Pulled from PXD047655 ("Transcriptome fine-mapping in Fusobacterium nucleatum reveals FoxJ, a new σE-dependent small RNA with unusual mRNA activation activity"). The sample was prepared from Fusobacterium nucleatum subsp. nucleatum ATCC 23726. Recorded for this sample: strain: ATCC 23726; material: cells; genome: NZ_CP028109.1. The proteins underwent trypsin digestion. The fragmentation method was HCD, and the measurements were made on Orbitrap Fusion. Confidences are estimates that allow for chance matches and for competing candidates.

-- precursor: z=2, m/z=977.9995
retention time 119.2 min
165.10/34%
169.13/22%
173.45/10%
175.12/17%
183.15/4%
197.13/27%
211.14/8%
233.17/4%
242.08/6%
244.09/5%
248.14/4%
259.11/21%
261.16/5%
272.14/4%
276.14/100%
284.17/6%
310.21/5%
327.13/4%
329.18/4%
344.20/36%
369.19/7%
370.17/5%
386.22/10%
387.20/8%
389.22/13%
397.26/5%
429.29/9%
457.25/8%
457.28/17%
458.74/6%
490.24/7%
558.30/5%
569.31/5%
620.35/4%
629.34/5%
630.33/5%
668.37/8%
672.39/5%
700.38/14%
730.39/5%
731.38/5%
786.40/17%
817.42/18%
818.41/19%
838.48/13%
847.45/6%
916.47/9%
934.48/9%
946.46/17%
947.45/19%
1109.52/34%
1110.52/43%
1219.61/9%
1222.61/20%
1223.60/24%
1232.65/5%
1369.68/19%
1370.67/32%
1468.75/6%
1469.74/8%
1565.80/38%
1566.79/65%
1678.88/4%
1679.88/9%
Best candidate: none found